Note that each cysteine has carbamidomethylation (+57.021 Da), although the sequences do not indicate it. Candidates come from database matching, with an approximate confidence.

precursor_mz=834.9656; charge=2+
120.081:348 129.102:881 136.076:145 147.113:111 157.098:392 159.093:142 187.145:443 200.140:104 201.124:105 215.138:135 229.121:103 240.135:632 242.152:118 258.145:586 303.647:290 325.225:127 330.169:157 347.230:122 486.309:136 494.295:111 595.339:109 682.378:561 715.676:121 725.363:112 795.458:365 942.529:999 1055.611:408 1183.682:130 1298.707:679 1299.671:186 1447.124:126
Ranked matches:
  GVTIDQLFISTFTVK (confidence 0.99)
Modified residues: none
Molecular formula: C78H125N17O23
Calculated monoisotopic mass: 1667.9134 Da
Error: +1.9 ppm
Explained intensity: 82%
Backbone bonds with an ion: 12 of 14
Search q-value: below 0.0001
Protein: ATP-dependent helicase/nuclease subunit A (addA, Q8DT76)
Stretches of unproven order: G1-V2, T13-V14
Labelled peaks: 147.113 = y1, 347.230 = y3, 494.295 = y4, 595.339 = y5, 682.378 = y6, 795.458 = y7, 942.529 = y8, 1055.611 = y9, 1183.682 = y10, 1298.707 = y11, 157.098 = b2, 258.145 = b3, 240.135 = b3-H2O, 129.102 = a2, 187.145 = int TI-CO, 201.124 = int VT, 215.138 = int TI, 242.152 = int QL, 330.169 = int TID, 120.081 = imm. F

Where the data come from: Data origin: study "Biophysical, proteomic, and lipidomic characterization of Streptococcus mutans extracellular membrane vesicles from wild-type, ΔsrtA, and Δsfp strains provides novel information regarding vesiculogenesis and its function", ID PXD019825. The sample analysed here came from Streptococcus mutans serotype C. Experimental condition: material: cytoplasmic membrane; medium: Terleckyj defined medium; genotype: sfp deletion. The protease used was trypsin. Analysis was carried out on Q Exactive HF.